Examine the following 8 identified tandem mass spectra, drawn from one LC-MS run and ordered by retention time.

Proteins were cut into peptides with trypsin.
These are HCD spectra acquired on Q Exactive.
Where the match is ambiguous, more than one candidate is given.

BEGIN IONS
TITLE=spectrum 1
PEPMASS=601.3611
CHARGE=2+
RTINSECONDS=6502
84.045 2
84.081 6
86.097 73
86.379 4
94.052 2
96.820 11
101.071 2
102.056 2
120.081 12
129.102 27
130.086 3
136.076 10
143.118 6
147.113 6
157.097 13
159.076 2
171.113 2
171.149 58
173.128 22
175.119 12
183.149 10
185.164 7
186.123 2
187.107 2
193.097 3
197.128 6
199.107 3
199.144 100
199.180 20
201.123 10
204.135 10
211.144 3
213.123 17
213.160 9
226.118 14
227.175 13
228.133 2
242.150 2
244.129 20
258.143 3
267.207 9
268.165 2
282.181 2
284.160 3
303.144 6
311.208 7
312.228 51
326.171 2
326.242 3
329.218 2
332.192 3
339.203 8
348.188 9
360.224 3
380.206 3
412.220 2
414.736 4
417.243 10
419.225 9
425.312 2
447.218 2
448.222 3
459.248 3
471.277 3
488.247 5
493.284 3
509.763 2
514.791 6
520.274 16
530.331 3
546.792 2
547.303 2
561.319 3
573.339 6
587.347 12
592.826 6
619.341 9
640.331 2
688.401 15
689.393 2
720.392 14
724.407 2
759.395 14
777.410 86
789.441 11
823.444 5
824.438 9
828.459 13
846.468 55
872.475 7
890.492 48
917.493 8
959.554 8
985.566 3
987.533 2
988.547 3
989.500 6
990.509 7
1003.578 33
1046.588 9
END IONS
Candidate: VVILGTVTANSK [0.99]
Calculated mass: 1200.7078 Da | Mass error: -0.1 ppm | Explained intensity: 60% | Observed mass: 1200.708 Da
Peak assignments:
- 84.081: K-NH3 immonium
- 86.097: L/I immonium
- 129.102: y1-H2O
- 130.086: y1-NH3
- 143.118: LG-CO internal
- 147.113: y1
- 159.076: GT internal
- 171.113: LG internal
- 171.149: a2
- 173.128: TV-CO internal
- 185.164: VI-CO internal
- 199.144: b2
- 199.180: IL-CO internal
- 201.123: TV internal
- 213.160: VI internal
- 227.175: IL internal
- 258.143: GTV internal
- 312.228: b3
- 326.242: VIL internal
- 348.188: y3
- 380.206: y8-H2O(2+)
- 419.225: y4
- 425.312: b4
- 493.284: y10-H2O(2+)
- 520.274: y5
- 619.341: y6
- 720.392: y7
- 759.395: y8-H2O
- 777.410: y8
- 872.475: y9-H2O
- 890.492: y9
- 985.566: y10-H2O
- 1003.578: y10
Looks chimeric with: GVSLGTTGIGGVGK (2+, m/z 601.84): b2 157.097, y2 204.135, b3 244.129, y4 360.224, y5 417.243, y6 530.331, y7 587.347, y8 688.401, y9 789.441, y10 846.468, y11 959.554, y12 1046.588

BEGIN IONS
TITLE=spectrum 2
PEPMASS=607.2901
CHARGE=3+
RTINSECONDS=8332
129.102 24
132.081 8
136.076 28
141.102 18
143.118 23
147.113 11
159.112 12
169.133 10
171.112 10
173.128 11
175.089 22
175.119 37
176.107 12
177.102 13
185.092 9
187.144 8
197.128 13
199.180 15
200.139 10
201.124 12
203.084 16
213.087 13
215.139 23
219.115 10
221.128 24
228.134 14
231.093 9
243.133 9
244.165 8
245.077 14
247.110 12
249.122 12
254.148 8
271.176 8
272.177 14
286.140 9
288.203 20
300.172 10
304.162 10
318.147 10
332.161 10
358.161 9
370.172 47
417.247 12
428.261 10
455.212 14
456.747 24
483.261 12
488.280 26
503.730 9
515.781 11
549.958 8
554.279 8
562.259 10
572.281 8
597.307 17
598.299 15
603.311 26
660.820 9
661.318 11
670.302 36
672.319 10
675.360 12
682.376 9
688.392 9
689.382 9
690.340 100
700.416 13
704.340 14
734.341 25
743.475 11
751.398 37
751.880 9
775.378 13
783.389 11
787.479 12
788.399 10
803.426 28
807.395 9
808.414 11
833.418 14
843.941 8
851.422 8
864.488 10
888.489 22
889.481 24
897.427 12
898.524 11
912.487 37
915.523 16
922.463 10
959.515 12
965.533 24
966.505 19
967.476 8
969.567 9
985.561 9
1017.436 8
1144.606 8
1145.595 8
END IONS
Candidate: ELTEVSNDEISDAIER [0.99]
Calculated mass: 1818.8483 Da | Mass error: +0.1 ppm | Explained intensity: 20% | Observed mass: 1818.848 Da
Peak assignments:
- 175.119: y1
- 215.139: a2
- 243.133: b2
- 304.162: y2
- 358.161: DEI internal
- 417.247: y3
- 455.212: b4-H2O
- 488.280: y4
- 554.279: b5-H2O
- 603.311: y5
- 690.340: y6
- 803.426: y7
- 1017.436: b9

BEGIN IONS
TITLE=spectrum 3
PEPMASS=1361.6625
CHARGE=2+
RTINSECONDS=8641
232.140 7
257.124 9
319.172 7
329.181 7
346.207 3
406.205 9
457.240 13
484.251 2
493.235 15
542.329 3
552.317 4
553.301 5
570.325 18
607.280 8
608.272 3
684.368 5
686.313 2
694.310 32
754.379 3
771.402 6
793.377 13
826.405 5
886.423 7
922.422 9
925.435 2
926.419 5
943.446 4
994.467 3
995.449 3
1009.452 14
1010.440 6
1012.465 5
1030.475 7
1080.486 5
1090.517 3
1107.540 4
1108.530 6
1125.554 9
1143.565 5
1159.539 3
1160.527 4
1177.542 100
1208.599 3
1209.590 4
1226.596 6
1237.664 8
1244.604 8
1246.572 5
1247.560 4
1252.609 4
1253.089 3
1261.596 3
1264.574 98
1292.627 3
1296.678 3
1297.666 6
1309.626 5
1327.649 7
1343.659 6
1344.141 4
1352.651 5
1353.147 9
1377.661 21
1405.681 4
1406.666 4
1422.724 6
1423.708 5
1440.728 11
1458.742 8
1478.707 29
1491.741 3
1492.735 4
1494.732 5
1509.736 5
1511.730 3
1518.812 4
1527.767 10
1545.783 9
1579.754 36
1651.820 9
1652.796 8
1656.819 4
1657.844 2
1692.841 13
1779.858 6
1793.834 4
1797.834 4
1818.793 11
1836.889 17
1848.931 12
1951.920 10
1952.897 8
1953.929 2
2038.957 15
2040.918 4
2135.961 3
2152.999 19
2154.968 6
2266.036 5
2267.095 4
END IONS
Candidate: SIQQLNSDGSLTTLSPASEVSNSSSGR [0.99]
Calculated mass: 2721.3053 Da | Mass error: +1.9 ppm | Explained intensity: 78% | Observed mass: 2721.310 Da
Peak assignments:
- 232.140: y2
- 257.124: QQ internal
- 319.172: y3
- 329.181: b3
- 406.205: y4
- 457.240: b4
- 484.251: QQLN internal
- 493.235: y5
- 542.329: a5
- 552.317: b5-H2O
- 553.301: b5-NH3
- 570.325: b5
- 607.280: y6
- 684.368: b6
- 694.310: y7
- 754.379: b7-NH3
- 771.402: b7
- 793.377: y8
- 886.423: b8
- 922.422: y9
- 925.435: b9-H2O
- 926.419: b9-NH3
- 943.446: b9
- 1009.452: y10
- 1012.465: b10-H2O
- 1030.475: b10
- 1080.486: y11
- 1125.554: b11-H2O
- 1143.565: b11
- 1159.539: y12-H2O
- 1160.527: y12-NH3
- 1177.542: y12
- 1226.596: b12-H2O
- 1244.604: b12
- 1246.572: y13-H2O
- 1247.560: y13-NH3
- 1253.089: y25-NH3(2+)
- 1261.596: y25(2+)
- 1264.574: y13
- 1309.626: y26-NH3(2+)
- 1327.649: b13-H2O
- 1352.651: precursor-H2O(2+)
- 1353.147: precursor-NH3(2+)
- 1377.661: y14
- 1440.728: b14-H2O
- 1458.742: b14
- 1478.707: y15
- 1527.767: b15-H2O
- 1545.783: b15
- 1579.754: y16
- 1692.841: y17
- 1779.858: y18
- 1836.889: y19
- 1951.920: y20
- 2038.957: y21
- 2135.961: y22-NH3
- 2152.999: y22

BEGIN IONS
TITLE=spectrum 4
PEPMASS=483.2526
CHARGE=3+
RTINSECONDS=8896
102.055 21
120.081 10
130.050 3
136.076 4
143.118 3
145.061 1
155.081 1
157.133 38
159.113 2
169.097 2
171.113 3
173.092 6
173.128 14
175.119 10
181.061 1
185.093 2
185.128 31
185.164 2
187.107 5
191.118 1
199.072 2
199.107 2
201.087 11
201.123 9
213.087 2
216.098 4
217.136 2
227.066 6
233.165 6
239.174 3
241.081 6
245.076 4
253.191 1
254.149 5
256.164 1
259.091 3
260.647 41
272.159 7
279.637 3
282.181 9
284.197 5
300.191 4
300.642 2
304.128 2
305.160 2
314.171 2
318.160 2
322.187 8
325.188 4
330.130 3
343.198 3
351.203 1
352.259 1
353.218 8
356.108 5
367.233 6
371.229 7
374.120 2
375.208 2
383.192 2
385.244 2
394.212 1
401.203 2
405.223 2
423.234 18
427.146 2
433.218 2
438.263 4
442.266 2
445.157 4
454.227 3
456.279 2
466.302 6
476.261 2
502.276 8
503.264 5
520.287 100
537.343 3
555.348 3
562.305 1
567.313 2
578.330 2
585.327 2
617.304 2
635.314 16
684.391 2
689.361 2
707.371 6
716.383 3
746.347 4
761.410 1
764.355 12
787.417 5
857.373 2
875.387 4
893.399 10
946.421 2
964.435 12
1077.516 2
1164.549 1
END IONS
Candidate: ALVSLAEEDPTFR [0.99]
Calculated mass: 1446.7355 Da | Mass error: +0.4 ppm | Explained intensity: 82% | Observed mass: 1446.736 Da
Peak assignments:
- 102.055: E immonium
- 120.081: F immonium
- 157.133: a2
- 159.113: VS-CO internal
- 169.097: VS-H2O internal
- 171.113: PT-CO internal
- 173.092: AE-CO internal
- 173.128: SL-CO internal
- 175.119: y1
- 185.093: DP-CO internal
- 185.128: b2
- 187.107: VS internal
- 199.107: PT internal
- 201.087: AE internal
- 201.123: SL internal
- 213.087: DP internal
- 227.066: ED-H2O internal
- 241.081: EE-H2O internal
- 245.076: ED internal
- 254.149: SLA-H2O internal
- 259.091: EE internal
- 260.647: y4(2+)
- 272.159: SLA internal
- 282.181: LVS-H2O internal
- 284.197: b3
- 300.191: LVS internal
- 305.160: y2-NH3
- 314.171: LAE internal
- 318.160: y5(2+)
- 322.187: y2
- 330.130: AEE internal
- 353.218: b4-H2O
- 356.108: EED-H2O internal
- 371.229: b4
- 374.120: EED internal
- 401.203: SLAE internal
- 405.223: y3-H2O
- 423.234: y3
- 445.157: AEED internal
- 466.302: b5-H2O
- 502.276: y4-H2O
- 503.264: y4-NH3
- 520.287: y4
- 537.343: b6-H2O
- 555.348: b6
- 617.304: y5-H2O
- 635.314: y5
- 684.391: b7
- 746.347: y6-H2O
- 764.355: y6
- 875.387: y7-H2O
- 893.399: y7
- 946.421: y8-H2O
- 964.435: y8
- 1077.516: y9
- 1164.549: y10

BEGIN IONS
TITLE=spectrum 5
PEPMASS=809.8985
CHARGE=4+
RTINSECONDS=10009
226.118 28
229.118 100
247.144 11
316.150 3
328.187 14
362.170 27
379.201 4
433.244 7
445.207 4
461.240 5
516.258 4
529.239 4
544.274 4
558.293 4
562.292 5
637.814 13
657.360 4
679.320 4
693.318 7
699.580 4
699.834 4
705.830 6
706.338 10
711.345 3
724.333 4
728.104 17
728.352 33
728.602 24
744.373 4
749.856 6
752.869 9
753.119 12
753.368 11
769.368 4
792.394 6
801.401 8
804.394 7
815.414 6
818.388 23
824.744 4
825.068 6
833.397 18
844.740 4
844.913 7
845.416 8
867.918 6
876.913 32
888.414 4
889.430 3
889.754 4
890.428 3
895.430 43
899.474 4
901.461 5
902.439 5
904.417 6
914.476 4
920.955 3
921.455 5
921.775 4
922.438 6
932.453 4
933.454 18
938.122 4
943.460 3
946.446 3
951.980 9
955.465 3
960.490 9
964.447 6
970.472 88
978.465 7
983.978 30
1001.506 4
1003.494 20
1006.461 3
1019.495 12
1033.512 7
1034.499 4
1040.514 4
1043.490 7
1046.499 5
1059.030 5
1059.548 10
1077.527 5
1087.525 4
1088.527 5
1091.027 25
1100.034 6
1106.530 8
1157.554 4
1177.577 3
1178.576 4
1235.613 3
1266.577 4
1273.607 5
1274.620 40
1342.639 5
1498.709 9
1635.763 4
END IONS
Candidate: VEVPQPDGSRFEEEILHPASPGSVYHMTK [0.99]
Calculated mass: 3235.5608 Da | Mass error: +1.3 ppm | Explained intensity: 55% | Observed mass: 3235.565 Da
Peak assignments:
- 226.118: PQ internal
- 229.118: b2
- 328.187: b3
- 362.170: y3-NH3
- 379.201: y3
- 516.258: y4
- 637.814: y12(2+)
- 679.320: y5
- 706.338: y13(2+)
- 728.104: y26(4+)
- 728.352: y26(4+)+i
- 728.602: y26(4+)+2i
- 752.869: y27(4+)
- 753.119: y27(4+)+i
- 753.368: y27(4+)+2i
- 804.394: b8-H2O
- 824.744: y22(3+)
- 895.430: y24(3+)
- 922.438: y8
- 938.122: y25(3+)
- 970.472: y26(3+)
- 1003.494: y27(3+)
- 1019.495: y9
- 1046.499: y28(3+)
- 1077.527: y19-H2O(2+)
- 1088.527: y10-H2O
- 1106.530: y10
- 1177.577: y11
- 1178.576: y11+i
- 1274.620: y12
- 1342.639: y24(2+)

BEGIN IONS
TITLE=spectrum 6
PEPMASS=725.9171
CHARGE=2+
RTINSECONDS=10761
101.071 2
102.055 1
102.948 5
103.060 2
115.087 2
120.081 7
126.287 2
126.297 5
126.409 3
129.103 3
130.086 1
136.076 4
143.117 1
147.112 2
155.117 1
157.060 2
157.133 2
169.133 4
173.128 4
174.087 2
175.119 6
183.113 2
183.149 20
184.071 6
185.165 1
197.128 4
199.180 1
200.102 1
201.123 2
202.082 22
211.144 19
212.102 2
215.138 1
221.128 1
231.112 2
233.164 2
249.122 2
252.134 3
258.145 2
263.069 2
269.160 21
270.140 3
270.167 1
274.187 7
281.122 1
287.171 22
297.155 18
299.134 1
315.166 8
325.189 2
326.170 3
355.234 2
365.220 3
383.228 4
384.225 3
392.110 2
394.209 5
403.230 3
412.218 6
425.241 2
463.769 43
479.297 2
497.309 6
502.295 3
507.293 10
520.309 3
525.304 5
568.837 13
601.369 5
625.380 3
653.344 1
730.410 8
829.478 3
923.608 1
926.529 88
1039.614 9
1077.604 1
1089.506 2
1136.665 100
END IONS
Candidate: GGSLPLPVEVVEVR [0.99]
Calculated mass: 1449.8191 Da | Mass error: +0.4 ppm | Explained intensity: 81% | Observed mass: 1449.820 Da
Peak assignments:
- 102.055: E immonium
- 169.133: PV-CO internal
- 173.128: SL-CO internal
- 174.087: a3
- 175.119: y1
- 183.113: SL-H2O internal
- 183.149: LP-CO internal
- 184.071: b3-H2O
- 197.128: PV internal
- 201.123: SL internal
- 202.082: b3
- 211.144: LP internal
- 258.145: GSL internal
- 274.187: y2
- 287.171: a4
- 297.155: b4-H2O
- 315.166: b4
- 326.170: PVE internal
- 384.225: a5
- 394.209: b5-H2O
- 403.230: y3
- 412.218: b5
- 425.241: PVEV internal
- 463.769: y8(2+)
- 497.309: a6
- 502.295: y4
- 507.293: b6-H2O
- 520.309: y9(2+)
- 525.304: b6
- 568.837: y10(2+)
- 601.369: y5
- 625.380: y11(2+)
- 730.410: y6
- 829.478: y7
- 926.529: y8
- 1039.614: y9
- 1136.665: y10

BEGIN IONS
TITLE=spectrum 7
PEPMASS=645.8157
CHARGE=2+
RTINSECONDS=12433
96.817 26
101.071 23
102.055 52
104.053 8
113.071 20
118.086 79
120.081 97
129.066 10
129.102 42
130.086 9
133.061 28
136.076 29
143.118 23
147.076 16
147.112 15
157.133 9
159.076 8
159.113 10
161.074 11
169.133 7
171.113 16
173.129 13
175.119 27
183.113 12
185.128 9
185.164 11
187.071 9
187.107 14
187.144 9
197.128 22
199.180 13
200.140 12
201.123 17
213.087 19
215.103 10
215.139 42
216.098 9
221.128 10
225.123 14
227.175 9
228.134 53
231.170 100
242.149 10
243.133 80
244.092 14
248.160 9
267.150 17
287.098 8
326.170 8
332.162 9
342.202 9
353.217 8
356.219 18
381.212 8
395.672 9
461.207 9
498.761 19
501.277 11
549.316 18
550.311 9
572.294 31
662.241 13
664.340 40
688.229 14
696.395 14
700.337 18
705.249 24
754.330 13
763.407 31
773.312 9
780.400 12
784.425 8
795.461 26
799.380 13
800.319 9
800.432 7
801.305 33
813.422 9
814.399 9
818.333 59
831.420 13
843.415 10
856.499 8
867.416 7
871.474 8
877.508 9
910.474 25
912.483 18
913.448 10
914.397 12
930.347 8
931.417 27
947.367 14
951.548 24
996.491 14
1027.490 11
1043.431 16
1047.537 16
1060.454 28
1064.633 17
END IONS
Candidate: GDNAEM[Oxidation]AIIELV [0.99]
Calculated mass: 1289.6173 Da | Mass error: -0.4 ppm | Explained intensity: 28% | Observed mass: 1289.617 Da
Peak assignments:
- 102.055: E immonium
- 104.053: M immonium
- 118.086: y1
- 231.170: y2
- 287.098: b3
- 332.162: M[Oxidation]AI internal
- 342.202: y3-H2O
- 356.219: IIE internal
- 461.207: EM[Oxidation]AI internal
- 688.229: b7-NH3
- 705.249: b7
- 754.330: b8-CH4SO
- 800.319: b8-H2O
- 801.305: b8-NH3
- 818.333: b8
- 867.416: b9-CH4SO
- 914.397: b9-NH3
- 931.417: b9
- 1043.431: b10-NH3
- 1060.454: b10

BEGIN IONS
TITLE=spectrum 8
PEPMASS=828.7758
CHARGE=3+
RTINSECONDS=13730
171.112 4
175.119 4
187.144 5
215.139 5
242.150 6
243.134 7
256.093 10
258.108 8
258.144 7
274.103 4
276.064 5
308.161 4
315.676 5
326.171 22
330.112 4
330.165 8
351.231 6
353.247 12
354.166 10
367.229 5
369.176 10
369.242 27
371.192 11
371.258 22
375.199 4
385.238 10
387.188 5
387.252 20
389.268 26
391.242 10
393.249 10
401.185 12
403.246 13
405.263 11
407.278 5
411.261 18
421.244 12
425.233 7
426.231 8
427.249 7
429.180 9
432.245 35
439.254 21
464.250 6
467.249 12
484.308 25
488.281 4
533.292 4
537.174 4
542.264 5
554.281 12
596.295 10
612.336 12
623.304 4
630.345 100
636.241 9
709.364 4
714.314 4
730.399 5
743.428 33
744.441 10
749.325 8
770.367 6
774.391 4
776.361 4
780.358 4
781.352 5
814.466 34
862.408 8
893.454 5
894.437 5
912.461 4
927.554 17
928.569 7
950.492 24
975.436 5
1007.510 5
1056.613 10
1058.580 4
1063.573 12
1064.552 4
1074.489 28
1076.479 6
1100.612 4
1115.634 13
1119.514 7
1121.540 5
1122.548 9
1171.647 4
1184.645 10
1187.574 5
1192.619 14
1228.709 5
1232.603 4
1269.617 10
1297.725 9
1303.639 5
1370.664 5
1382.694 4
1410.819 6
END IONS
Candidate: [Gln->pyro-Glu]-QLTIDC[Carbamidomethyl]FNVLLQELAIPTPSTK [0.99]
Calculated mass: 2483.2982 Da | Mass error: +3.0 ppm | Explained intensity: 41% | Observed mass: 2483.306 Da
Peak assignments:
- 258.144: y5-H2O(2+)
- 308.161: b3-H2O
- 315.676: y6(2+)
- 326.171: b3
- 330.165: TID internal
- 371.192: LQE internal
- 387.188: TPST internal
- 411.261: a4
- 421.244: b4-H2O
- 432.245: y4
- 439.254: b4
- 533.292: y5
- 537.174: DC[Carbamidomethyl]FN internal
- 554.281: b5
- 612.336: y6-H2O
- 630.345: y6
- 714.314: b6
- 743.428: y7
- 814.466: y8
- 927.554: y9
- 1074.489: b9
- 1184.645: y11
- 1187.574: b10
- 1297.725: y12
- 1410.819: y13